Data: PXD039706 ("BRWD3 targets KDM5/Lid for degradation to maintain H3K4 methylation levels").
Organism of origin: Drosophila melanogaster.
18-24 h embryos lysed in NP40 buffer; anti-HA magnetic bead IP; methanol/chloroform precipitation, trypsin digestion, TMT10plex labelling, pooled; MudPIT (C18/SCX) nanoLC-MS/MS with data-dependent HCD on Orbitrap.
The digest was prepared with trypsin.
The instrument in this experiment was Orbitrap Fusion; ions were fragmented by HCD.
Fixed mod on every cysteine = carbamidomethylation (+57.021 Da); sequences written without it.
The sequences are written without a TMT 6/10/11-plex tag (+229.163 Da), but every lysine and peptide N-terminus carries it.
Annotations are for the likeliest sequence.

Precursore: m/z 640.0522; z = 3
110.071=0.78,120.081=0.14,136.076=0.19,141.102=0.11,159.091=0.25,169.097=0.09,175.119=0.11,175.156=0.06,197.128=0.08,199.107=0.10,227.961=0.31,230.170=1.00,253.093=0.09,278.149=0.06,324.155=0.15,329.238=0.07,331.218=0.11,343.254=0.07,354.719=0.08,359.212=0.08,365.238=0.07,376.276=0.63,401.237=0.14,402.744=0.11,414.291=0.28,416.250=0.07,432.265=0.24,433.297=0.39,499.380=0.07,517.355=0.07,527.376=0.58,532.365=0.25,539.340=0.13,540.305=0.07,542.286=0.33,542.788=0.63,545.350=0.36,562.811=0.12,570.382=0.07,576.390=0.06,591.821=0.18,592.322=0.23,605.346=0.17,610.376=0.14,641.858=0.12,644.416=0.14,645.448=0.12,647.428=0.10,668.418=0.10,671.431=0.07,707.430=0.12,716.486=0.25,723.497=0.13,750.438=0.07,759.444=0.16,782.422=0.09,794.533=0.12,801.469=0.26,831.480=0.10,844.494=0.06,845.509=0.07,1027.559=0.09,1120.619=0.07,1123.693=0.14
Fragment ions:
ion	m/z
y1	376.28
y3	605.35
y5	801.47
y5 2+	401.24
y7	1027.56
y8 2+	562.81
b1	343.25
b2	414.29
b3	527.38
b5	723.50
b6	794.53
a3	499.38
internal PPE	324.16
cleaved tag	230.17
First choice: LAIPVAPPEPVNDK
ID confidence: 99%
Modified residues: only the fixed ones; Chemical formula: C83[13C]8H150N18[15N]2O24; Mass error: +0.4 ppm; Share of listed intensity explained: 33%; Cleavages seen: 9 of 13; Precursor neutral mass: 1917.135 Da